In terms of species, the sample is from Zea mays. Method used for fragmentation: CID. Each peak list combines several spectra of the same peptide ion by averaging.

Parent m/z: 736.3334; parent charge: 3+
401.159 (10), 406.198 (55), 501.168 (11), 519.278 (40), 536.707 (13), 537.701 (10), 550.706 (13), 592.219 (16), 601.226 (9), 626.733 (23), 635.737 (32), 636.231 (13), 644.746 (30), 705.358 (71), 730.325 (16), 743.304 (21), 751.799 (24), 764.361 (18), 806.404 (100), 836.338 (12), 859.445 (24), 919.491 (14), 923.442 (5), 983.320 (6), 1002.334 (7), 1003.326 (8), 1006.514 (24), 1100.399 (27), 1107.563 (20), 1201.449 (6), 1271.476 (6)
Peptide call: C(cam)IC(cam)EHDEGVTSLTWLGSSR 90%
Modifications: carbamidomethylation on C1 and carbamidomethylation on C3
Theoretical neutral mass: 2205.9783 Da
Bonds covered: 8 of 18
Identified fragments:
401.16	int DEGV
406.20	y4
501.17	b8^2
519.28	y5
550.71	b9^2
592.22	b10-H2O^2
601.23	b10^2
635.74	b11-H2O^2
636.23	b11-H2O^2+i
644.75	b11^2
705.36	y6
730.33	parent-H2O^3
751.80	b13^2
806.40	y7
919.49	y8
983.32	b8-H2O
1006.51	y9
1100.40	b9
1107.56	y10
1201.45	b10